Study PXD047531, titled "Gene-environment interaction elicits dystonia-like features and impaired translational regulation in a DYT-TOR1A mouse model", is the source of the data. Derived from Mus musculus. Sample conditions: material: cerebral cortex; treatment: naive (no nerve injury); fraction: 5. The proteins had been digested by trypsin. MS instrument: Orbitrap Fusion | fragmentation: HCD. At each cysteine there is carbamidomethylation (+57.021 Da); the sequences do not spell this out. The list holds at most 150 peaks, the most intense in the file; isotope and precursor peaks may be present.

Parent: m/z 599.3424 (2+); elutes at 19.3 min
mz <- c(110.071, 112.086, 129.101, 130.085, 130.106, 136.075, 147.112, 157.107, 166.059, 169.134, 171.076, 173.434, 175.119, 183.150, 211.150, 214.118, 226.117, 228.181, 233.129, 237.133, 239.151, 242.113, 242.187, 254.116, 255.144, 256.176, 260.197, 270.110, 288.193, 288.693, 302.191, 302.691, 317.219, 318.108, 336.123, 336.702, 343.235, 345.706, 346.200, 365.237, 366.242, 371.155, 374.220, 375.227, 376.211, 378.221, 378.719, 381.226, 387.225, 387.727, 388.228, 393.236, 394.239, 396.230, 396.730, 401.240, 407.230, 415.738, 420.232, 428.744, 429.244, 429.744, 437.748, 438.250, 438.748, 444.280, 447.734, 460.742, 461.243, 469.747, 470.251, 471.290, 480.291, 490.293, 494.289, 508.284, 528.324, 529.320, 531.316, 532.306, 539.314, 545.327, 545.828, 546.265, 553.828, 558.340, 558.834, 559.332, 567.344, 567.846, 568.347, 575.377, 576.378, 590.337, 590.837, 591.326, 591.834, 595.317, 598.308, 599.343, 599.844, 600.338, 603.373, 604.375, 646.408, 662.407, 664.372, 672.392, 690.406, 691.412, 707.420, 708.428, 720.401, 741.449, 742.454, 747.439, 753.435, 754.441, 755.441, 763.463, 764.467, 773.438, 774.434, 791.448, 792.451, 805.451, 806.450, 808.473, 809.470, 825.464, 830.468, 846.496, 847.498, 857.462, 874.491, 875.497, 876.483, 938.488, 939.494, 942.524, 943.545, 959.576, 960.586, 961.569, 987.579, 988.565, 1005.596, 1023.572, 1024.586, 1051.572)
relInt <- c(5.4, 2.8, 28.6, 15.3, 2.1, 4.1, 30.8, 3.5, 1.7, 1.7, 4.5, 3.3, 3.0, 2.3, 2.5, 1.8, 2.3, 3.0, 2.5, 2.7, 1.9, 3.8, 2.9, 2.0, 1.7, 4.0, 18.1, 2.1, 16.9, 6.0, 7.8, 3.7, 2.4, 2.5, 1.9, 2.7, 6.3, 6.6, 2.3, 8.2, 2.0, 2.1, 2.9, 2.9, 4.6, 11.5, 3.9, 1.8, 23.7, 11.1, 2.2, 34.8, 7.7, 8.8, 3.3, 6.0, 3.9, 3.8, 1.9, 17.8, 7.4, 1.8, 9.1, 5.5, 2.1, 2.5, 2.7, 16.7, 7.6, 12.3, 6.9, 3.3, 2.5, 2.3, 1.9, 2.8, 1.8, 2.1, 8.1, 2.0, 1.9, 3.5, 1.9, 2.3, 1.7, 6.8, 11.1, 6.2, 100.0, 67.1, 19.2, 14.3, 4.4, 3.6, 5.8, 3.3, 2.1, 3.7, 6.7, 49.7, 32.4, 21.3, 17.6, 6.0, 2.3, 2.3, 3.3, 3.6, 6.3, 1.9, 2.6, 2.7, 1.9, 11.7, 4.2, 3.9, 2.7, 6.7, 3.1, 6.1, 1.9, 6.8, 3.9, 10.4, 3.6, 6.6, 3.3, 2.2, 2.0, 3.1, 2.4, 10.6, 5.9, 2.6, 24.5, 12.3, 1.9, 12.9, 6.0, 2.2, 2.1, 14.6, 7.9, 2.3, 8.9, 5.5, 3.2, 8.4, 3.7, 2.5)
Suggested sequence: RVHPISTM(+15.99)IK (near certain, 99%)
Chemical formula: C52H92N16O14S
Theoretical neutral mass: 1196.6700 Da
Mass error: +0.2 ppm
Explained intensity: 69%
Bond coverage: 8 of 9
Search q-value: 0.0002
Order not fixed by the main ion series: R1-V2
Marked peaks: 110.07 imm(H); 112.09 imm(R-NH3); 129.10 y1-H2O; 130.09 y1-NH3; 130.11 y1-H2O M+1; 147.11 y1; 228.18 a2; 239.15 b2-NH3; 242.19 y2-H2O; 256.18 b2; 260.20 y2; 302.19 b5++; 302.69 b5++ M+1; 336.12 internal-STM(+15.99); 336.70 b6-H2O++; 343.24 y3-CH4SO; 345.71 b6++; 365.24 a3; 366.24 a3 M+1; 376.21 b3-NH3; 387.23 b7-H2O++; 387.73 b7-H2O++ M+1; 388.23 b7-H2O++ M+2; 393.24 b3; 394.24 b3 M+1; 396.23 b7++; 396.73 b7++ M+1; 407.23 y3; 444.28 y4-CH4SO; 460.74 b8-H2O++; 461.24 b8-H2O++ M+1; 469.75 b8++; 470.25 b8++ M+1; 490.29 b4; 508.28 y4; 531.32 y5-CH4SO; 567.34 precursor-CH4SO++; 567.85 precursor-CH4SO++ M+1; 568.35 precursor-CH4SO++ M+2; 575.38 a5; 576.38 a5 M+1; 590.34 precursor-H2O++; 590.84 precursor-NH3++; 595.32 y5; 599.34 precursor++; 599.84 precursor++ M+1; 603.37 b5; 604.38 b5 M+1; 662.41 a6; 672.39 b6-H2O; 690.41 b6; 691.41 b6 M+1; 741.45 y7-CH4SO; 742.45 y7-CH4SO M+1; 773.44 b7-H2O; 791.45 b7; 792.45 b7 M+1; 805.45 y7; 806.45 y7 M+1; 874.49 b8-CH4SO; 875.50 b8-CH4SO M+1; 938.49 b8; 939.49 b8 M+1; 987.58 b9-CH4SO; 1023.57 y9-H2O; 1051.57 b9